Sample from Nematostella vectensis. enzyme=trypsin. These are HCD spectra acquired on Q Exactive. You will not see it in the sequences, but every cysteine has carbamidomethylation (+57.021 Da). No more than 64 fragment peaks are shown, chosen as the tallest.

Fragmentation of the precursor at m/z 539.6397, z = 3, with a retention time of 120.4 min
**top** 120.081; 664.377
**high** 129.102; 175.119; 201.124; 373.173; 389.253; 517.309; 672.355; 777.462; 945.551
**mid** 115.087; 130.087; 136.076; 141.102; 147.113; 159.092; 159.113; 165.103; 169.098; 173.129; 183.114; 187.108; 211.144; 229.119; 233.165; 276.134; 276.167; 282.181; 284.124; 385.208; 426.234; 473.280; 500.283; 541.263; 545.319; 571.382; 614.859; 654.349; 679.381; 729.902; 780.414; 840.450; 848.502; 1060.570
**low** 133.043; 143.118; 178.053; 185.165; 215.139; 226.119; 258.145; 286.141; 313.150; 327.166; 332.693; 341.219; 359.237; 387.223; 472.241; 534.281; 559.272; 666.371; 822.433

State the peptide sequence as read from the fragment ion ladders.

Neutral mass 1615.897 Da (precursor m/z 539.6397, 3+).

From a start of water plus a proton (19.018), the y ions read from the C-terminal end:
y1 175.119: +156.101 = R
y2 276.167: +101.048 = T
y3 389.253: +113.086 = L/I
y4 517.309: +128.056 = Q
y5 664.377: +147.068 = F
y6 777.462: +113.085 = L/I
y7 848.502: +71.040 = A
y8 945.551: +97.049 = P
y9 1060.570: +115.019 = D
Subtracting the last y ion from MH+: 556.33 = an unread stretch

b series | from N-terminus | start H+ (1.007):
b2 201.124: +200.117 = possibly L/I + S, or T + V
b(n) 387.223: +186.099 = possibly W, or S + V
b(n) 672.355: +285.132 = possibly E + R, or V + W
b(n) 840.450: +168.095 = possibly A + P

The complement of y 1060.570 lies 170.12 from b 387.223: possibly A + V, or G + L/I

Combined: [200.117 Da][186.099 Da][170.12 Da]DPALFQLTR. These steps give only the mass of each gap. L is written for L/I.

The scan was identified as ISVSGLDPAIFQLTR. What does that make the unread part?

200.117: IS, 200.116 by calculation
186.099: VS, 186.100 by calculation
170.12: GL, 170.106 by calculation
Peptide mass: 1615.893 Da (calculated).

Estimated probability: 99%
Marked peaks: y(1) at 175.119; y(2) at 276.167; y(3) at 389.253; y(4) at 517.309; y(5) at 664.377; y(5)++ at 332.693; y(6) at 777.462; y(7) at 848.502; y(8) at 945.551; y(8)++ at 473.280; y(9) at 1060.570; b(2) at 201.124; b(4) at 387.223; b(7) at 672.355; b(9) at 840.450; y(4)-NH3 at 500.283; b(2)-H2O at 183.114; b(3)-H2O at 282.181; b(5)-H2O at 426.234; b(7)-H2O at 654.349; b(9)-H2O at 822.433; a(2) at 173.129; internal-PA-CO at 141.102; internal-SV-CO at 159.113; internal-PA at 169.098; internal-SV at 187.108; internal-LT at 215.139; internal-LD at 229.119; internal-SGL at 258.145; internal-FQ at 276.134; internal-DPA at 284.124; internal-GLD at 286.141; internal-SGLD at 373.173; immonium F at 120.081